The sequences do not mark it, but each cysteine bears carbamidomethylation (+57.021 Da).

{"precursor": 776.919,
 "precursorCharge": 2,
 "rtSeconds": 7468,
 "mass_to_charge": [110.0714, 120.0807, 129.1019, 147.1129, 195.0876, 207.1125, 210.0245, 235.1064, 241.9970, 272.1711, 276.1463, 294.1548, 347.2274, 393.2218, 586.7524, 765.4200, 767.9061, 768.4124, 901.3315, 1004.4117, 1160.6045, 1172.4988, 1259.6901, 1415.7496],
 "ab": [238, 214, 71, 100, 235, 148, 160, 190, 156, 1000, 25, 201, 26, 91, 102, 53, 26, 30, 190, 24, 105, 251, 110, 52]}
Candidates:
- HGVVSQEQVLESLK: 0.90
Chemical formula: C67H113N19O23
Explained intensity: 34%
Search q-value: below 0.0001
From protein: Malate synthase G (glcB, Q88QX8)
Position in protein: 648-661
Organism: Pseudomonas putida
Neutral mass: 1551.823 Da
Order not shown by the fragments: S5-E11, S12-L13
Ions assigned:
immonium H: 110.0714
b2: 195.0876
b3: 294.1548
y11: 1259.6901
y10: 1160.6045
y1: 147.1129
b4: 393.2218
y1-H2O: 129.1019
y13: 1415.7496
parent-NH3²⁺: 768.4124
parent-H2O²⁺: 767.9061
y3: 347.2274
b3-H2O: 276.1463

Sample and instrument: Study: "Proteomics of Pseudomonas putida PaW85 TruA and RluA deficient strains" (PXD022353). Derived from Pseudomonas putida KT2440. Sample conditions: strain: PaW85 (KT2440 isogenic); material: whole cells; genotype: wild type; medium: M9 glucose + casamino acids; time: mid-log phase. Digestion protease: trypsin. The mass spectrometer was LTQ Orbitrap XL.